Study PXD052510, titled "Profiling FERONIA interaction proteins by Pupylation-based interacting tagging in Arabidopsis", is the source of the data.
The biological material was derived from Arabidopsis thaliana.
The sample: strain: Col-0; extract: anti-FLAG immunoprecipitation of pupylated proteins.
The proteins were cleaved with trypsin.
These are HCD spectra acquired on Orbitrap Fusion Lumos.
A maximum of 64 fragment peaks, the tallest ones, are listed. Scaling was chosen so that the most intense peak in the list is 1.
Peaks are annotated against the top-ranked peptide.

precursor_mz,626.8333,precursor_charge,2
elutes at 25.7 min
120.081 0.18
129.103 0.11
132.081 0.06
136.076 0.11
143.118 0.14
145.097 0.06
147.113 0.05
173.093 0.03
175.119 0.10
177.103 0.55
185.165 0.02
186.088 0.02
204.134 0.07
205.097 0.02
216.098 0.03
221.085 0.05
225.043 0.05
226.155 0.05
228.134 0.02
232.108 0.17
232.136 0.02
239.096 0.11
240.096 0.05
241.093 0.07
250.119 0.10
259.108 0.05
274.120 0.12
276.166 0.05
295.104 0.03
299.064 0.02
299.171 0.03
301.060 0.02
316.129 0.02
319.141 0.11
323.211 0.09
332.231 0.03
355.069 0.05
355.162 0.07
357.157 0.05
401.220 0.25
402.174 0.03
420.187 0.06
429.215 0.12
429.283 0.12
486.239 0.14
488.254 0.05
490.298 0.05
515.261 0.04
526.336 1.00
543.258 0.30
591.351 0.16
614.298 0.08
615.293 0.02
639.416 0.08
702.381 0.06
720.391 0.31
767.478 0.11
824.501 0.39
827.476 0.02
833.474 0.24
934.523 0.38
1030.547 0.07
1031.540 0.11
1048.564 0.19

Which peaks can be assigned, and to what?
175.12 [y1] | 276.17 [y2] | 490.30 [y4] | 591.35 [y5] | 720.39 [y6] | 833.47 [y7] | 934.52 [y8] | 1048.56 [y9] | 205.10 [b1] | 319.14 [b2] | 420.19 [b3] | 702.38 [y6-18] | 1030.55 [y9-18] | 1031.54 [y9-17] | 402.17 [b3-18] | 515.26 [b4-18] | 177.10 [a1] | 120.08 [F immonium]

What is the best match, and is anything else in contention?
1. (+57.02)-FNTLETTLTR | 85%

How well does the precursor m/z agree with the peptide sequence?
Theoretical m/z = 626.8302, thus error = +4.9 ppm.